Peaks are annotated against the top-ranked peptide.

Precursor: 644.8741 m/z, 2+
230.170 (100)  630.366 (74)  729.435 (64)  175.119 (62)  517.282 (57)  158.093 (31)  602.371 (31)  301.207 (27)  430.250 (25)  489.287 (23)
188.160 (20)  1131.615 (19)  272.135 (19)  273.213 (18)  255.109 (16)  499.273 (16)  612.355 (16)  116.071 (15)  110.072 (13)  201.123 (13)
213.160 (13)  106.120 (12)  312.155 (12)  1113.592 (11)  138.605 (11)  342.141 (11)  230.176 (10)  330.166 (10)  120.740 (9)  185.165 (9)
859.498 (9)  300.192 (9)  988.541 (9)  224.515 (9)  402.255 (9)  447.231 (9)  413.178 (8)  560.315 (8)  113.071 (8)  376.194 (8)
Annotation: 158.093 -> y1-NH3; 175.119 -> y1; 185.165 -> LV-CO internal; 201.123 -> SL internal; 213.160 -> LV internal; 230.170 -> cleaved tag; 272.135 -> y2-NH3; 273.213 -> a1; 300.192 -> SLV internal; 301.207 -> b1; 312.155 -> ESL-H2O internal; 330.166 -> ESL internal; 376.194 -> y3; 402.255 -> a2; 430.250 -> b2; 447.231 -> y4; 489.287 -> a3; 499.273 -> b3-H2O; 517.282 -> b3; 560.315 -> y5; 602.371 -> a4; 612.355 -> b4-H2O; 630.366 -> b4; 729.435 -> b5; 859.498 -> y8; 988.541 -> y9
First choice: [+229.1629]-AESLVIASNR (99%)
Molecular formula: C52[13C]4H98N15[15N]O18
Intensity explained: 80%
Bond coverage: 8 of 9
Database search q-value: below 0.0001
Species: Drosophila melanogaster
Measured neutral mass: 1287.734 Da

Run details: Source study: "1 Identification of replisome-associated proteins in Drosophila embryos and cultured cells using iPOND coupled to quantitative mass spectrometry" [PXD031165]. Species of origin: Drosophila melanogaster. The sample: material: whole embryos; time: 3-5 h after egg laying (post-MZT); extract: iPOND streptavidin pull-down of EdU-labelled nascent chromatin; multiplexed conditions: EdU pulse and thymidine chase replicates. The digesting enzyme was trypsin. Fragmented using HCD.